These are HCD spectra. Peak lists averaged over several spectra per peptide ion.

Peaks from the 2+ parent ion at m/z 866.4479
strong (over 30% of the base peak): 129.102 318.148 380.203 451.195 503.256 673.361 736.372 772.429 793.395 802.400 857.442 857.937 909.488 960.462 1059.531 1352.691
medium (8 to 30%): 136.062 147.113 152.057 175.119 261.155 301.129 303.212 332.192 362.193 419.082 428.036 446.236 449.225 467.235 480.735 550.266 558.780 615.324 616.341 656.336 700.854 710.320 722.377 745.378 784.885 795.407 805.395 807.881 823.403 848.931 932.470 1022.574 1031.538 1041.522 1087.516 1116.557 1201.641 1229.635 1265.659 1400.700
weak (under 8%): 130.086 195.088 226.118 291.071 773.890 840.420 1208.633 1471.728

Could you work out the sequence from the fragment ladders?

Since the precursor at m/z 866.4479 has charge 2+, its neutral mass is 1730.881 Da.

Take water plus a proton (19.018) as the start and read the y series from the C-terminus:
y1 147.113: +128.095 = K
y2 261.155: +114.042 = N
y3 332.192: +71.037 = A
y4 446.236: +114.044 = N
y5 503.256: +57.020 = G
y6 616.341: +113.085 = L/I
y7 673.361: +57.020 = G
y8 772.429: +99.068 = V
y9 909.488: +137.059 = H
y10 1022.574: +113.086 = L/I
y12 1208.633: +186.059 = a gap consistent with A + D, or E + G
y13 1265.659: +57.026 = G
y14 1352.691: +87.032 = S
MH+ minus the last y ion: 379.20 = a stretch of undetermined residues

Start at 1.007 (a proton) and follow the b series from the N-terminus:
b? 380.203: +379.196 = a stretch of undetermined residues
b? 467.235: +87.032 = S
b? 710.320: +243.085 = a gap consistent with D + Q, or E + N, or G + W
b? 823.403: +113.083 = L/I
b? 960.462: +137.059 = H
b? 1059.531: +99.069 = V
b? 1116.557: +57.026 = G
b? 1229.635: +113.078 = L/I
b? 1400.700: +171.065 = a gap consistent with G + N
b? 1471.728: +71.028 = A
What is left from the last b ion to MH+ less water: 242.15 = a gap consistent with K + N

Result: [gap 379.196]SG[gap 186.059]LHVGLGNANK, incomplete where a mass is shown. Leu and Ile weigh the same, so both are written L.

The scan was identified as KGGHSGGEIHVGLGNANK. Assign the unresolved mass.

The gap of 379.196 is KGGH, calculated 379.197.
The gap of 186.059 is GE, calculated 186.064.
Total: 1730.881 Da calculated, 1730.881 Da from the precursor.

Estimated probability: 0.99
Peak identities:
  147.113 y1
  261.155 y2
  332.192 y3
  446.236 y4
  503.256 y5
  616.341 y6
  673.361 y7
  772.429 y8
  909.488 y9
  1022.574 y10
  1208.633 y12
  1265.659 y13
  1352.691 y14
  745.378 y15^2
  773.890 y16^2
  802.400 y17^2
  380.203 b4
  467.235 b5
  710.320 b8
  823.403 b9
  960.462 b10
  480.735 b10^2
  1059.531 b11
  1116.557 b12
  558.780 b12^2
  1229.635 b13
  615.324 b13^2
  1400.700 b15
  700.854 b15^2
  1471.728 b16
  736.372 b16^2
  793.395 b17^2
  129.102 y1-H2O
  130.086 y1-NH3
  656.336 y7-NH3
  226.118 b3-NH3
  362.193 b4-H2O
  449.225 b5-H2O
  805.395 b9-H2O
  1041.522 b11-H2O
  550.266 b12-NH3^2
  784.885 b17-NH3^2
  795.407 a9
  932.470 a10
  1031.538 a11
  1201.641 a13
  857.442 precursor-H2O^2
  857.937 precursor-NH3^2
  195.088 internal GH